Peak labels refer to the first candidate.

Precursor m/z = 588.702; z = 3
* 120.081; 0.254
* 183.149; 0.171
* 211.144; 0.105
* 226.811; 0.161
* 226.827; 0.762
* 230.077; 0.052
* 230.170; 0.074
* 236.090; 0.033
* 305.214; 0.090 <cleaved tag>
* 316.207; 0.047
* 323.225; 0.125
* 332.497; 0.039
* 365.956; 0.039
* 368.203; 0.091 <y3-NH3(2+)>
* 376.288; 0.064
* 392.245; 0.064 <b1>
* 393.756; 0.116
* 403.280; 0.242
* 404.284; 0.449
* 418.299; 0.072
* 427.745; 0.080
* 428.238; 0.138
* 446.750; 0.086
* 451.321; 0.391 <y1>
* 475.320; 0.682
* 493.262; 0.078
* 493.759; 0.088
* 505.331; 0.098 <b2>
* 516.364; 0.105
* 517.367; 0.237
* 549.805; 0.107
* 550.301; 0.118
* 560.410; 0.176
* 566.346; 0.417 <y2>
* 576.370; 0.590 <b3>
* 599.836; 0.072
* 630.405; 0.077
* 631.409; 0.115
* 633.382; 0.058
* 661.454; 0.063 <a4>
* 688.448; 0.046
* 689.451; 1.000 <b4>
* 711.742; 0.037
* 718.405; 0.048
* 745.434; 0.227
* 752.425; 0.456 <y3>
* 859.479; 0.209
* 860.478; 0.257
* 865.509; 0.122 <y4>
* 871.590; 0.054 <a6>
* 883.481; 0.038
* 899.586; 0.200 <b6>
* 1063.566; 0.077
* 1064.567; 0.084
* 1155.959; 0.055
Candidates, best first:
* (tmtpro)-SLALPIIWDK(tmtpro), very strong
Mods: a TMTpro tag on the N-terminus and a TMTpro tag on K10 | Monoisotopic mass: 1763.0842 Da | Intensity explained: 37% | Bond coverage: 8 of 9 | Species: Bdellovibrio bacteriovorus | Precursor neutral mass: 1763.084 Da

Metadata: The sample was obtained from Bdellovibrio bacteriovorus HD100. The sample: strain: HD100 and K-12 MG1655; material: cell pellet; genotype: wild type; medium: Ca/HEPES buffer. The protease here was trypsin. Spectra from Orbitrap Fusion Lumos.